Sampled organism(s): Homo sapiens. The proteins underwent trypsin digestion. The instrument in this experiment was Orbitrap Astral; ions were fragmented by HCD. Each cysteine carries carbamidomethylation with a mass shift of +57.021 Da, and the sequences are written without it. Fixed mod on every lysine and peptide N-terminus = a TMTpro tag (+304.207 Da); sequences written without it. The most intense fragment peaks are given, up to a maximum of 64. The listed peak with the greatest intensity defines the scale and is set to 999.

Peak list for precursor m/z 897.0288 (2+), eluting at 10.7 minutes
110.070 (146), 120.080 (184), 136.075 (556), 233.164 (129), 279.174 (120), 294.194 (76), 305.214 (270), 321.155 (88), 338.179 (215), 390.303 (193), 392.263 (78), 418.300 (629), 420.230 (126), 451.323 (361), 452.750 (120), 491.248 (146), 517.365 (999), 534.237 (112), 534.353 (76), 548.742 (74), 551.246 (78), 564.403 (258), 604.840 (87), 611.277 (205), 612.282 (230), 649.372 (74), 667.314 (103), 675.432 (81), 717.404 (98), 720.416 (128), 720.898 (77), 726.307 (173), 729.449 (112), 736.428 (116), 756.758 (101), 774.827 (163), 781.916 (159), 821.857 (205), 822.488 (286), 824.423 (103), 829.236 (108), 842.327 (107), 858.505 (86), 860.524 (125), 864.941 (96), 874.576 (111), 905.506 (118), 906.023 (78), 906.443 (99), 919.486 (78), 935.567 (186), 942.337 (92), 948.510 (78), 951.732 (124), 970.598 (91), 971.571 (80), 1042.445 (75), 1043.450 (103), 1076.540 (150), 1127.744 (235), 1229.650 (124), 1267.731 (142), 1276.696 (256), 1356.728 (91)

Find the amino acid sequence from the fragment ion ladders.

Charge 2+ and m/z 897.0288 put the neutral mass of the precursor at 1792.043 Da.

y-ion series, C-terminus onward, starting at 19.018 (water plus a proton):
y1 451.323: +432.305 = K(+304.21)
y2 564.403: +113.080 = L/I
y4 822.488: +258.085 = tentatively E + E
y5 935.567: +113.079 = L/I
y ion 1276.696: +341.129 = a gap, left open
How far from the last y ion to MH+? 516.35 = a gap that may be L/I + V, after taking off the terminal +304.21 (this step gives no order)

Here is the b series, read from the N-terminus and starting from a proton (1.007):
b1 418.300: +417.293 = L/I with the terminal +304.21
b2 517.365: +99.065 = V
b4 729.449: +212.084 = a gap that may be D + P (this step gives no order)
b5 858.505: +129.056 = E
b6 971.571: +113.066 = L/I
b8 1229.650: +258.079 = tentatively E + E
The gap from the last b ion to the whole peptide (MH+, less water) is 545.39, which corresponds to a gap that may be K(+304.21) + L/I (this step gives no order)

What the steps support is LV<212.084>EL<258.079>LK; they leave the rest open. I and L are not distinguished.

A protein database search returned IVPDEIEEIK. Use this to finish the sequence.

212.084 = PD (calculated 212.080)
258.079 = EE (calculated 258.085)
The peptide's calculated mass is 1792.048 Da.

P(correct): 99%
Fragment matches:
intact tag 305.21
a1+ 390.30
b1+ 418.30
y1+ 451.32
b2+ 517.37
y2+ 564.40
y3-H2O+ 675.43
b4+ 729.45
y4+ 822.49
b5+ 858.51
y5+ 935.57
b6+ 971.57
b8+ 1229.65
y8+ 1276.70